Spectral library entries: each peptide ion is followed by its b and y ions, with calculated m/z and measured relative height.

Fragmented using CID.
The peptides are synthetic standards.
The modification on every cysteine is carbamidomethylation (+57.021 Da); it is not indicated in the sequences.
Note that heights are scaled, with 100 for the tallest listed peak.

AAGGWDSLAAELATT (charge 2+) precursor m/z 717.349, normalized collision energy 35
221.113 10 y2
292.150 6 y3
405.234 34 y4
443.204 12 b5
534.277 28 y5
558.231 12 b6
605.314 28 y6
645.263 6 b7
676.351 28 y7
758.347 32 b8
789.435 4 y8
829.384 38 b9
876.467 6 y9
900.421 44 b10
991.494 6 y10
1029.464 100 b11
1142.548 42 b12
1213.585 56 b13
1314.632 4 b14

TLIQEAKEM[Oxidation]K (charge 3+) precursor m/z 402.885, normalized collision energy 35
215.139 9 b2
311.665 2 y5++
440.216 3 y7++
496.758 100 y8++
553.300 4 y9++

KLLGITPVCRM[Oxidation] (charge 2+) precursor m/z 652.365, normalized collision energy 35
242.186 5 b2
355.270 14 b3
412.292 9 b4
482.185 9 y3
525.376 45 b5
531.775 9 y9++
569.842 23 b10++
588.317 14 y10++
626.424 32 b6
678.306 77 y5
779.354 100 y6
822.545 5 b8
892.438 18 y7
949.459 59 y8
1062.543 55 y9
1175.628 18 y10

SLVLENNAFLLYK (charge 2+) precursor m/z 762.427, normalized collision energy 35
300.192 28 b3
310.176 47 y2
377.729 3 y6++
413.276 20 b4
423.260 36 y3
536.344 40 y4
542.318 23 b5
556.293 5 y9++
612.835 36 y10++
656.361 14 b6
662.369 90 y11++
683.413 32 y5
718.911 12 y12++
754.450 70 y6
770.404 3 b7
841.441 13 b8
868.493 27 y7
982.536 85 y8
988.510 23 b9
1101.594 36 b10
1111.578 100 y9
1214.678 47 b11
1224.662 87 y10
1323.731 10 y11
1377.741 28 b12

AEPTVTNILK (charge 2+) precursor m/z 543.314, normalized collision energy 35
201.087 4 b2
443.274 100 y8++
498.256 1 b5
588.372 3 y5
885.540 17 y8

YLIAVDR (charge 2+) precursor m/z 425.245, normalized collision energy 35
175.119 3 y1
277.155 56 b2
287.171 3 y5++
290.146 3 y2
389.214 13 y3
390.239 21 b3
460.251 37 y4
461.276 14 b4
560.344 3 b5
573.336 100 y5
686.420 2 y6

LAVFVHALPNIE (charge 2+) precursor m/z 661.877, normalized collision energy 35
261.145 3 y2
284.197 1 b3
375.187 3 y3
431.265 1 b4
472.240 73 y4
520.282 1 y9++
530.334 24 b5
531.808 24 b10++
569.816 3 y10++
585.324 3 y5
588.350 54 b11++
605.335 10 y11++
738.430 4 b7
793.420 3 y7
851.514 100 b8
892.489 2 y8
948.567 2 b9
1039.557 3 y9
1062.609 9 b10
1175.693 3 b11

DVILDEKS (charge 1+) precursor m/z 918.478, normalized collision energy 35
328.187 35 b3
363.187 21 y3
441.271 23 b4
478.214 28 y4
556.298 29 b5
591.298 40 y5
685.340 100 b6
704.383 34 y6
803.451 44 y7
813.435 46 b7

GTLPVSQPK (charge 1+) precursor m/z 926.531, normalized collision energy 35
372.224 3 y3
459.256 19 y4
468.282 3 b5
555.314 3 b6
655.377 100 y6
683.372 23 b7
768.461 11 y7
780.425 3 b8
869.509 1 y8

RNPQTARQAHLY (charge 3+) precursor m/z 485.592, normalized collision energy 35
182.081 1 y1
295.165 5 y2
512.276 7 b9++
580.805 100 b10++
637.347 3 b11++

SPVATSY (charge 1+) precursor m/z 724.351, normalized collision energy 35
269.113 13 y2
284.160 29 b3
355.198 68 b4
370.161 6 y3
441.198 18 y4
456.245 100 b5
540.266 6 y5
543.277 72 b6
637.319 4 y6